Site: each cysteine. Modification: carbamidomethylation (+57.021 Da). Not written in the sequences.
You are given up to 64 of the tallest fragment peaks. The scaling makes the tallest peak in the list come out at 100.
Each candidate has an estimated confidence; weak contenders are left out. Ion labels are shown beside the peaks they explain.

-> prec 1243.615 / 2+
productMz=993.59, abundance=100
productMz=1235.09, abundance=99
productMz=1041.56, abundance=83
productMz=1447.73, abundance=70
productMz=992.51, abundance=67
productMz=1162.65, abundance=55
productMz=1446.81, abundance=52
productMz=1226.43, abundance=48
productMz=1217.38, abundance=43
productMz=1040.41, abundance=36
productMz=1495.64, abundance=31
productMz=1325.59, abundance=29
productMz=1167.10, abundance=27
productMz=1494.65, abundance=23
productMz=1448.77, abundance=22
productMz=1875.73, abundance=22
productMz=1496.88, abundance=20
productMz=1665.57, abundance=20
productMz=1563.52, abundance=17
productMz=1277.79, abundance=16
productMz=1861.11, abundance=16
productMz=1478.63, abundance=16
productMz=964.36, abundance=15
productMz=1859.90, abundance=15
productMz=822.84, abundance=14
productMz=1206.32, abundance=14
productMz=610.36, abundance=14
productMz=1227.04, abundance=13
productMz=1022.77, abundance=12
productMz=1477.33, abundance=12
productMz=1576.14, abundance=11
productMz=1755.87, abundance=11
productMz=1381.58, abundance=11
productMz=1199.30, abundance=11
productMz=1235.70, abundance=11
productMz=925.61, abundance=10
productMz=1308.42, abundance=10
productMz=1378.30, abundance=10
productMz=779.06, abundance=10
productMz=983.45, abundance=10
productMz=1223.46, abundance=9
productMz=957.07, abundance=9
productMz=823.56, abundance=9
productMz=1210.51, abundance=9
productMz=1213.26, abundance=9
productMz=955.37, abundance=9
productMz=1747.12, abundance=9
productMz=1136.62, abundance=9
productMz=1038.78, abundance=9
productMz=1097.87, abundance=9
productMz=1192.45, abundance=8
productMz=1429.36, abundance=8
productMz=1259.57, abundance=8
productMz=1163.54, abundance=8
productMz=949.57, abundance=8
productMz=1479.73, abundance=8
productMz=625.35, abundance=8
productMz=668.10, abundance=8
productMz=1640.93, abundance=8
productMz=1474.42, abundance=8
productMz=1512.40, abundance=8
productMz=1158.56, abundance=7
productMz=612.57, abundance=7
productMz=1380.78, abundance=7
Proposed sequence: unidentified
Neutral mass: 2485.215 Da

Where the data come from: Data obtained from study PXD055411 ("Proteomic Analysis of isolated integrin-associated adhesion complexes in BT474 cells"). The material is from Homo sapiens. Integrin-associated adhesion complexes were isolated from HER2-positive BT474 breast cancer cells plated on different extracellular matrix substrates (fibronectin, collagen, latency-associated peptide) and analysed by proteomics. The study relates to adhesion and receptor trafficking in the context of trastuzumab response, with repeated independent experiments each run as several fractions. Isolated adhesion complexes digested to peptides; nanoACQUITY UPLC with 0.1% formic acid/acetonitrile gradient, LTQ-Orbitrap XL, Orbitrap MS at 30,000 resolution, top-12 ion trap MS/MS, dynamic exclusion. Conditions of this sample: strain: BT474; material: isolated integrin-associated adhesion complexes. Fragment m/z values are accurate only to about 0.5.